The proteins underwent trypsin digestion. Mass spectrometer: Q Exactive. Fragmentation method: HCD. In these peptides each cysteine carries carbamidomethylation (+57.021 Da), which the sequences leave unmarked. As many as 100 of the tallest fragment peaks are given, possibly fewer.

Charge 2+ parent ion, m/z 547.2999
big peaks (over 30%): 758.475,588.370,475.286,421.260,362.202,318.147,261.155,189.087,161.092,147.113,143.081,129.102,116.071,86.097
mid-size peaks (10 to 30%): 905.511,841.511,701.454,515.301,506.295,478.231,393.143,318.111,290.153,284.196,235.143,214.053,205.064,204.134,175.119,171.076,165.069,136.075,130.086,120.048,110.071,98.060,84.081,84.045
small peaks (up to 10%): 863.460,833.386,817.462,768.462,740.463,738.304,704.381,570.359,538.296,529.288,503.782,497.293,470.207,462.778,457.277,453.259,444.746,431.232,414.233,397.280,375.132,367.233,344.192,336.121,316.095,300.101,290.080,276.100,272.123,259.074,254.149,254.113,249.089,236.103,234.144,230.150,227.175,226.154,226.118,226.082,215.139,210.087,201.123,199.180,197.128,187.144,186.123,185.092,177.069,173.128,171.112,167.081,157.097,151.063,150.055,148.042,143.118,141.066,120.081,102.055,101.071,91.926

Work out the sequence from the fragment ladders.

With a charge of 2+, the precursor at m/z 547.2999 amounts to 1092.585 Da as a neutral molecule.

y series, C-terminal residue first, counted from water plus a proton (19.018):
y1 147.113: +128.095 = K
y2 204.134: +57.021 = G
y3 261.155: +57.021 = G
y4 362.202: +101.047 = T
y5 475.286: +113.084 = L/I
y6 588.370: +113.084 = L/I
y7 701.454: +113.084 = L/I
y8 758.475: +57.021 = G
y9 905.511: +147.036 = M(+15.99)
The whole peptide (MH+) lies 188.08 above the last y ion, matching possibly G + M, or S + T (order not shown)

b ladder, read from the N-terminal end, beginning with a proton (1.007):
b2 189.087: +188.080 = possibly G + M, or S + T (order not shown)
b3 336.121: +147.034 = M(+15.99)
b4 393.143: +57.022 = G

The steps fix [188.080 Da]M[Oxidation]GLLLTGGK, where a mass stands for residues that they leave open. Each L may be isoleucine.

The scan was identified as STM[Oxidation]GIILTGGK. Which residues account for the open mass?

The gap of 188.080 is ST, calculated 188.080.
Calculated mass 1092.585 Da; observed 1092.585 Da.

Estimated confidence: confident, 99%
Identified fragments:
- 147.113: y1
- 204.134: y2
- 261.155: y3
- 362.202: y4
- 475.286: y5
- 588.370: y6
- 701.454: y7
- 758.475: y8
- 905.511: y9
- 453.259: y9++
- 503.782: y10++
- 189.087: b2
- 336.121: b3
- 393.143: b4
- 129.102: y1-H2O
- 130.086: y1-NH3
- 186.123: y2-H2O
- 344.192: y4-H2O
- 457.277: y5-H2O
- 570.359: y6-H2O
- 740.463: y8-H2O
- 841.511: y9-CH4SO
- 421.260: y9-CH4SO++
- 444.746: y9-NH3++
- 171.076: b2-H2O
- 272.123: b3-CH4SO
- 318.111: b3-H2O
- 375.132: b4-H2O
- 161.092: a2
- 515.301: p-CH4SO++
- 538.296: p-H2O++
- 143.118: internal GI-CO
- 171.112: internal GI
- 177.069: internal M[Oxidation]G-CO
- 187.144: internal LT-CO
- 197.128: internal LT-H2O
- 199.180: internal II-CO
- 205.064: internal M[Oxidation]G
- 215.139: internal LT
- 227.175: internal II
- 249.089: internal TM[Oxidation]
- 284.196: internal GII
- 318.147: internal M[Oxidation]GI
- 397.280: internal GIIL
- 431.232: internal M[Oxidation]GII
- 84.081: imm(K-NH3)
- 86.097: imm(L/I)